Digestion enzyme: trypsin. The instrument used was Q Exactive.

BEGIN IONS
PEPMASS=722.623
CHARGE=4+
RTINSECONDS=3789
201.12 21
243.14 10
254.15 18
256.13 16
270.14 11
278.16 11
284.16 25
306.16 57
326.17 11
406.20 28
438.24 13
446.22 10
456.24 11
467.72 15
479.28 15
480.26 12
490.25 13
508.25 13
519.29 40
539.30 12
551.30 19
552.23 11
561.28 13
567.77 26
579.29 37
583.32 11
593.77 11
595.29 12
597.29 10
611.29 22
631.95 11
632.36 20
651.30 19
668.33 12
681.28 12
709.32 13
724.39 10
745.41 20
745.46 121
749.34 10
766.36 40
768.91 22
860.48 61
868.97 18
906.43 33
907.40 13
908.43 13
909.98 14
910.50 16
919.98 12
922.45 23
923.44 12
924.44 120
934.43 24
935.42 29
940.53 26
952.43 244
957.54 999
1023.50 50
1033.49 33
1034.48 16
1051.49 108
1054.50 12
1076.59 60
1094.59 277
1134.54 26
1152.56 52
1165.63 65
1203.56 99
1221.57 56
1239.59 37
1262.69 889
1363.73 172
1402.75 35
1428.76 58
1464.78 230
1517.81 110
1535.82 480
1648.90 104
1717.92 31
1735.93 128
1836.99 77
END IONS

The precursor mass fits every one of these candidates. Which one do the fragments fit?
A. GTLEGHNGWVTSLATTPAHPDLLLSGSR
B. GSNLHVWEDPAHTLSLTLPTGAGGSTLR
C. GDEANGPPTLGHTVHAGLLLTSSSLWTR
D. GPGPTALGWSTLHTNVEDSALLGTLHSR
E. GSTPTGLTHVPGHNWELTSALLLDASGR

Candidate A. Matching the b and y ions to the spectrum gives 23 for A, 1 for B, 1 for C, 0 for D and 0 for E.

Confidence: 99%
Explained peaks: int VT = 201.12 | int LE = 243.14 | b(3)-H2O = 254.15 | int TPA = 270.14 | int PAH = 306.16 | int PDL = 326.17 | y(4) = 406.20 | b(9)-H2O++ = 467.72 | y(9)++ = 479.28 | y(5) = 519.29 | b(11)-H2O++ = 567.77 | y(11)++ = 583.32 | b(6) = 595.29 | b(12)-H2O++ = 611.29 | b(7) = 709.32 | y(14)-NH3++ = 724.39 | y(7) = 745.46 | b(8) = 766.36 | y(8) = 860.48 | y(18)-H2O++ = 909.98 | a(9) = 924.44 | b(9)-H2O = 934.43 | b(9)-NH3 = 935.42 | y(9)-NH3 = 940.53 | b(9) = 952.43 | y(9) = 957.54 | a(10) = 1023.50 | b(10)-H2O = 1033.49 | b(10)-NH3 = 1034.48 | b(10) = 1051.49 | y(10)-H2O = 1076.59 | y(10) = 1094.59 | b(11)-H2O = 1134.54 | b(11) = 1152.56 | y(11) = 1165.63 | b(12)-H2O = 1221.57 | b(12) = 1239.59 | y(12) = 1262.69 | y(13) = 1363.73 | y(14) = 1464.78 | y(15)-H2O = 1517.81 | y(15) = 1535.82 | y(16) = 1648.90 | y(17)-H2O = 1717.92 | y(17) = 1735.93 | y(18) = 1836.99